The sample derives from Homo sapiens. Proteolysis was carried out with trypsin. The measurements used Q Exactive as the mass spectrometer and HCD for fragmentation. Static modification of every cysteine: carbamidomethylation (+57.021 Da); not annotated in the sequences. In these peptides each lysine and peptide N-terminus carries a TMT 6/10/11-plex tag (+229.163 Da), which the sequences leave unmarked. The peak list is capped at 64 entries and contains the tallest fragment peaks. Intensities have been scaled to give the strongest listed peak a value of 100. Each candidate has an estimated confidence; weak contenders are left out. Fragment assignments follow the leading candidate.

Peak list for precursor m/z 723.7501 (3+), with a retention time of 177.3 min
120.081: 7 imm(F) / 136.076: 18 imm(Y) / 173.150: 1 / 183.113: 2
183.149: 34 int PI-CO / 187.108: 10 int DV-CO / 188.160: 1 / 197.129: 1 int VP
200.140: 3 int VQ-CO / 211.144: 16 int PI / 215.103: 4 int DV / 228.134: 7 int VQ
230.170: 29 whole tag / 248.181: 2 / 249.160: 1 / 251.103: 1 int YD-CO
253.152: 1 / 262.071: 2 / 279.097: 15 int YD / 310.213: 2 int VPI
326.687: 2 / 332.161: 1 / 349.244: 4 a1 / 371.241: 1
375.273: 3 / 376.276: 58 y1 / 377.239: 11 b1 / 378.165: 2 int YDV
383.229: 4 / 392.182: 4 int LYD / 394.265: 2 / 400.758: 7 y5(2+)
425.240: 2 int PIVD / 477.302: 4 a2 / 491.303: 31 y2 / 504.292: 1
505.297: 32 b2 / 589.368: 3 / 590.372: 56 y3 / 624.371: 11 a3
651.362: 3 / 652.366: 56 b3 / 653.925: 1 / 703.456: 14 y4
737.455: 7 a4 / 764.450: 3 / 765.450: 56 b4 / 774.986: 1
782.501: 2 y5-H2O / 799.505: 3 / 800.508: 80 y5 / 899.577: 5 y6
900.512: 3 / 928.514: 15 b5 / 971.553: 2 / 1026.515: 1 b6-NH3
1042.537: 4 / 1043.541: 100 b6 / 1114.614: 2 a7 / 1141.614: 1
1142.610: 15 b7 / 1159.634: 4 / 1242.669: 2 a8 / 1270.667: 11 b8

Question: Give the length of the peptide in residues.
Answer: It has 14 residues.

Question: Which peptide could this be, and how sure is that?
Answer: FQFLYDVQVPIVDK
Conf.: almost certain, 99%

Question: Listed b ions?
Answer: b1, b2, b3, b4, b5, b6, b7 and b8.

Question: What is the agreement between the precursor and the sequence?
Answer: The calculated m/z equals 723.7502; accordingly, the error equals -0.1 ppm.

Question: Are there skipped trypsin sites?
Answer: None were missed.